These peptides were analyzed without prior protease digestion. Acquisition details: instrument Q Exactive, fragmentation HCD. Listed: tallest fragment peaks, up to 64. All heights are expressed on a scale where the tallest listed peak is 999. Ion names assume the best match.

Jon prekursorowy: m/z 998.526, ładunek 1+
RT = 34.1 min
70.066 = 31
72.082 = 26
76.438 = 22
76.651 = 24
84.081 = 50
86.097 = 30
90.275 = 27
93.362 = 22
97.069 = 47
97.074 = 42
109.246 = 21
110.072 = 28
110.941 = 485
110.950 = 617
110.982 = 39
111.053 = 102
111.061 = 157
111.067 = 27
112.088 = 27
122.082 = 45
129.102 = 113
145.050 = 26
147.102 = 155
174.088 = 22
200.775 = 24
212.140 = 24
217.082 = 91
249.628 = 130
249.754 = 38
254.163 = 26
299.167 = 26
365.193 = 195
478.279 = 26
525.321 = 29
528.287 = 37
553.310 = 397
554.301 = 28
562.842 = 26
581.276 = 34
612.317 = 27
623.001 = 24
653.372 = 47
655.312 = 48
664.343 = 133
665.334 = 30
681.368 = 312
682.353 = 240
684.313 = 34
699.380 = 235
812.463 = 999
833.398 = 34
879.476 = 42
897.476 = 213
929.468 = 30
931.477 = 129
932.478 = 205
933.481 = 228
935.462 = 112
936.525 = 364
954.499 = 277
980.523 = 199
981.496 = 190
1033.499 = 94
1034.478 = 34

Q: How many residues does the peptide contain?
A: It contains 9 residues.

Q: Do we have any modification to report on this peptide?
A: Nope.

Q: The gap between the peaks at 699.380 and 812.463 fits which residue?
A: Gap 113.083: leucine or isoleucine (L/I), residue mass 113.084.

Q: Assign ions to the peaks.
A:
y6	699.380
y7 +L	812.463
b5	553.310
b6 +Q	681.368
b8 +PT	879.476
y6-NH3	682.353
b6-NH3	664.343
a6	653.372
precursor-H2O	980.523
precursor-NH3	981.496
immonium P	70.066
immonium L/I	86.097
immonium R-NH3	112.088

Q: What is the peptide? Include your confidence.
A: GELPRQPTT, 98%